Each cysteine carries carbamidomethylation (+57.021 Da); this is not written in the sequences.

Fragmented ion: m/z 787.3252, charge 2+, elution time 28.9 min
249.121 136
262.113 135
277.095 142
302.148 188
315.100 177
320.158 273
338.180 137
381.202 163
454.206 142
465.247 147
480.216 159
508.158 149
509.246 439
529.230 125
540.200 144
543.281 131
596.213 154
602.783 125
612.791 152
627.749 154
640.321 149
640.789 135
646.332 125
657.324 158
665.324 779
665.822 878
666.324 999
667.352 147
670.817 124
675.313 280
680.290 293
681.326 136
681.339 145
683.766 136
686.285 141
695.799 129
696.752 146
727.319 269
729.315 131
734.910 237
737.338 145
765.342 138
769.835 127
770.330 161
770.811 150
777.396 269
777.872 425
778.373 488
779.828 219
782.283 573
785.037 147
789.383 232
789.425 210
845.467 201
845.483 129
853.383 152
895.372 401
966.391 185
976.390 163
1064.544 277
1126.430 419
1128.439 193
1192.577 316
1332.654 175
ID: ATFQCALGECCEK, 0.99
Modified residues: only the fixed ones
Molecular formula: C63H100N18O23S3
Mass error: -0.8 ppm
Share of listed intensity explained: 16%
Organism: Homo sapiens
Residues whose order the peaks leave open: A1-F3, G8-E9, C10-K13
Fragment annotation: y(6) 782.283, y(9) 1126.430, y(7) 895.372, b(3) 320.158, b(3)-H2O 302.148, y(8) 966.391, y(4) 596.213, y(10)²⁺ 627.749
Further peaks fit a co-eluting peptide: NKHESMISELEVR [z=2] - b(4) 509.246, b(6) 727.319, y(7) 845.467, y(10) 1192.577

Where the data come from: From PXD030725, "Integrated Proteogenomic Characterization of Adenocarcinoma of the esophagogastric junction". In terms of species, the sample is from Homo sapiens. Sample details: material: esophagogastric junction tissue. The peptides come from proteins digested with trypsin. These spectra were measured on autoflex.